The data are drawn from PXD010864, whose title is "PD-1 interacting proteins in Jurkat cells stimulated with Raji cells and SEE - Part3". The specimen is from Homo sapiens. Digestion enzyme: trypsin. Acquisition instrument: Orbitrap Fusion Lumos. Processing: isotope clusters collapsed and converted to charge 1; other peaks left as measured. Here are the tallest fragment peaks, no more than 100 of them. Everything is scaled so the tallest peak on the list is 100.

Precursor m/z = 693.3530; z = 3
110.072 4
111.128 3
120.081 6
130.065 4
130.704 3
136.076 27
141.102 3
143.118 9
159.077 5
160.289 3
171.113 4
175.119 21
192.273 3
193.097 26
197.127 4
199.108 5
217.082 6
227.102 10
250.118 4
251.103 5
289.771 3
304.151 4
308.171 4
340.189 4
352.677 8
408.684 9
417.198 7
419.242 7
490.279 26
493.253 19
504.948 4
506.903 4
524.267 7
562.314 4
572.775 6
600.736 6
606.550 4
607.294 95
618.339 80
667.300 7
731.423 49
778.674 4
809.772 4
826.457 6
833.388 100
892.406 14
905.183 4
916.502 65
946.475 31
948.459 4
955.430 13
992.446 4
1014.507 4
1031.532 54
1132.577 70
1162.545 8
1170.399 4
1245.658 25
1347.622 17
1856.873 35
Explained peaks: {"y1": 175.12, "y3": 419.24, "y4": 490.28, "y5": 618.34, "y6": 731.42, "y8": 916.50, "y9": 1031.53, "y10": 1132.58, "y11": 1245.66, "b1": 171.11, "b2": 308.17, "b4": 493.25, "b5": 607.29, "b5(2+)": 304.15, "b6(2+)": 352.68, "b7": 833.39, "b7(2+)": 417.20, "b8": 946.48, "b9(2+)": 524.27, "b10": 1162.55, "b12": 1347.62, "y9-17": 1014.51, "b7-17(2+)": 408.68, "b10-18(2+)": 572.78, "a1": 143.12, "PE-28 internal": 199.11, "TD internal": 217.08, "PE internal": 227.10, "PEL internal": 340.19, "H immonium": 110.07}
Rank 1: [+57.0215]-IHNANPELTDGQIQAMLR
Chance of being right: 0.80
Other contenders: IH[+57.0215]NANPELTDGQIQAMLR (0.10)
These differ only in where the modification sits.
Species: Homo sapiens
Neutral mass: 2077.037 Da